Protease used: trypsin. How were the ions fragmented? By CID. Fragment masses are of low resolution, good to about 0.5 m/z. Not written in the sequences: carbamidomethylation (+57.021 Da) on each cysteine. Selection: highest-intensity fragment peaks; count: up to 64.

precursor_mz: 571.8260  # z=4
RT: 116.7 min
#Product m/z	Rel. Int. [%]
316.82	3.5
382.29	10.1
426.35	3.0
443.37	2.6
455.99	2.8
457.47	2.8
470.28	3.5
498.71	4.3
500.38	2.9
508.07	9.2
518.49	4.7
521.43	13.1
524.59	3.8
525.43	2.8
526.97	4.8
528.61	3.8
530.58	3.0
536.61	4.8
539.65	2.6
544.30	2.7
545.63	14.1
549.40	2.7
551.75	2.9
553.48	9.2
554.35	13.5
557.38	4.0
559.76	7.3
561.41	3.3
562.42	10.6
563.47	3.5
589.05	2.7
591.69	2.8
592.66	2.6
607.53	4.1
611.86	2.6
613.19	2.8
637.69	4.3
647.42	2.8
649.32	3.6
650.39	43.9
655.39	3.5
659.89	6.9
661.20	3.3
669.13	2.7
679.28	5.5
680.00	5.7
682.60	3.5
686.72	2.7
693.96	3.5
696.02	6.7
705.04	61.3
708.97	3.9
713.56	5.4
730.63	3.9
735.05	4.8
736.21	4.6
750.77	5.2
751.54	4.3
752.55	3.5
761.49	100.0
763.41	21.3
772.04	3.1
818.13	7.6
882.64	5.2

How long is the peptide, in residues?
It contains 20 residues.

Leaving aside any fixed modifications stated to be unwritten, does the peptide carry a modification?
No modification to report.

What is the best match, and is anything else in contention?
KVVVVDDEKPIADILEFNLK (almost certain, 99%)

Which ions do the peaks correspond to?
y(6)++ 382.29 | b(4) 426.35 | b(14)+++ 508.07 | y(4) 521.43 | y(5) 650.39 | b(13)++ 705.04 | b(14)++ 761.49 | y(6) 763.41

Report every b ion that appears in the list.
b4, b13 and b14.

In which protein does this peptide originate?
Transcriptional regulatory protein WalR (walR, A6QD57), residues 4 to 23.

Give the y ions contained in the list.
y4, y5 and y6.

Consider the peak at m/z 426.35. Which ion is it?
Ion: b(4). m/z: 426.35. Corresponds to the first 4 residues (KVVV), charge 1+.